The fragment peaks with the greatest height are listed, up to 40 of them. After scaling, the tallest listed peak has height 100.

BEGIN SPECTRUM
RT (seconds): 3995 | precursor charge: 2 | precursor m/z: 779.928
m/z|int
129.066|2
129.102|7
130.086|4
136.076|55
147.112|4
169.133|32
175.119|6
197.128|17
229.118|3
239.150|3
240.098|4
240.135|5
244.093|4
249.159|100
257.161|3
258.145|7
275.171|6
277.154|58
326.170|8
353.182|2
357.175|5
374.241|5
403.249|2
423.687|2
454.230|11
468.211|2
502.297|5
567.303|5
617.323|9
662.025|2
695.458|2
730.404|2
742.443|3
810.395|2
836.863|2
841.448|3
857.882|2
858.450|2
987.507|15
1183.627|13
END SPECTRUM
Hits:
1. LYVPVEQIDQVQK, confident, 99%
Modifications: none | Monoisotopic mass: 1557.8403 Da | Bond coverage: 9 of 12 | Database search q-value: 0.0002 | Source protein: Transcription-repair-coupling factor (mfd, A0A0B6A6E9) | Precursor neutral mass: 1557.841 Da | Stretches of unproven order: L1-Y2, P4-V5, E6-Q7
Interpreted peaks:
ion	m/z
a(2)	249.159
b(2)	277.154
immonium Y	136.076
internal-VP-CO	169.133
internal-VP	197.128
y(8)	987.507
y(10)	1183.627
internal-PVEQ	454.230
y(5)	617.323
internal-PVE	326.170
y(1)-H2O	129.102
y(2)-NH3	258.145
y(2)	275.171
y(4)	502.297
internal-VEQ	357.175
y(3)	374.241
internal-DQ	244.093
y(1)-NH3	130.086
y(1)	147.112
y(2)-H2O	257.161
internal-VE	229.118
y(6)	730.404

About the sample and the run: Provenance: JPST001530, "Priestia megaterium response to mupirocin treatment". The biological material was derived from Priestia megaterium NBRC 15308 = ATCC 14581. Proteomic analysis of Priestia megaterium cells on a Q Exactive mass spectrometer. The sample was digested using trypsin. Data were collected on Q Exactive.